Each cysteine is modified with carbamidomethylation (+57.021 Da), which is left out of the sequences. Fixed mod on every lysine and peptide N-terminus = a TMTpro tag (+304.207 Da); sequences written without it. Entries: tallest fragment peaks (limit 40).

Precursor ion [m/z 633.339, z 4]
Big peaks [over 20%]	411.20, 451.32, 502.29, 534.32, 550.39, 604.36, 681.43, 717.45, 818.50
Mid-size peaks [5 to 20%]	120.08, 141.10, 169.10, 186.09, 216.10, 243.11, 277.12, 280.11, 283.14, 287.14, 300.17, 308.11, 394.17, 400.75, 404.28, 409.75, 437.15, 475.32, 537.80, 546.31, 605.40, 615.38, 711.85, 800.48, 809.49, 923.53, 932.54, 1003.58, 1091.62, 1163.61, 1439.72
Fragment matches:
ion	m/z
y1 +K	451.32
y2 +V	550.39
y3 +M	681.43
y4 +Q	809.49
y5 +N	923.53
y7 +PA	1091.62
y7(2+)	546.31
b1 +V	404.28
b2 +A	475.32
b3 +E	604.36
b4 +I	717.45
b5 +T	818.50
b6 +N	932.54
b7 +A	1003.58
b8 +C	1163.61
b10 +FE	1439.72
y7-NH3(2+)	537.80
b5-H2O	800.48
int(PA-CO)	141.10
int(PA)	169.10
int(NA)	186.09
int(TN)	216.10
int(NQ)	243.11
int(FE)	277.12
int(CF-CO)	280.11
int(PAN)	283.14
int(TNA)	287.14
int(CF)	308.11
int(PANQ)	411.20
int(CFE)	437.15
Imm-F	120.08
Proposed peptide: VAEITNACFEPANQMVK
Estimated confidence: very strong, 99%
Chemical formula: C98[13C]14H182N24[15N]4O33S2 | Monoisotopic mass: 2529.3217 Da | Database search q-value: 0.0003 | Neutral mass: 2529.327 Da | Specificity: one end was not made by the enzyme | Residues whose order the peaks leave open: F9-E10, P11-A12

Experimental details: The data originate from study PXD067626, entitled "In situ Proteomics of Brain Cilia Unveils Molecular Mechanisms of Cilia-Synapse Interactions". The sample is from Mus musculus. Sample details: extract: streptavidin-enriched biotinylated proteins; fraction: fraction 6. Enzyme used for proteolysis: trypsin. The fragmentation method was HCD.